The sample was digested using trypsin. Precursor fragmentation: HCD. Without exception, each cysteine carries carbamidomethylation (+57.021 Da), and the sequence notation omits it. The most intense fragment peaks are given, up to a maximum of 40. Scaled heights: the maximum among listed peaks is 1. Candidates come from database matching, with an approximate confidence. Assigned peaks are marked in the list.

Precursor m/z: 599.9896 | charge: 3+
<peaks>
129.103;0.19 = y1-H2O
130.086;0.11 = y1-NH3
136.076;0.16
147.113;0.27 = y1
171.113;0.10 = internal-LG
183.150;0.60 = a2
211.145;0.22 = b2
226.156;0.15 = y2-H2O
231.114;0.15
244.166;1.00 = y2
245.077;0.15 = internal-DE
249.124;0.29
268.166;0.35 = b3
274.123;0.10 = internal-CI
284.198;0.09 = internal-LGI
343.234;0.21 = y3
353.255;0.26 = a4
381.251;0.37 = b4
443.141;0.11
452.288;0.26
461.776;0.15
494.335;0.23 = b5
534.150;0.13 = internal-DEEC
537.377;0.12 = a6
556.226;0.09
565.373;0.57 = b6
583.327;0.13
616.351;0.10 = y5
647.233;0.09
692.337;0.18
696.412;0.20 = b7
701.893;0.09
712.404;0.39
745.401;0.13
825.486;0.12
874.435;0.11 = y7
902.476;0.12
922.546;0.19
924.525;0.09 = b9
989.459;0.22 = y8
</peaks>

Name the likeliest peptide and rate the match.
PLGIIAMLDEECIVPK, 0.99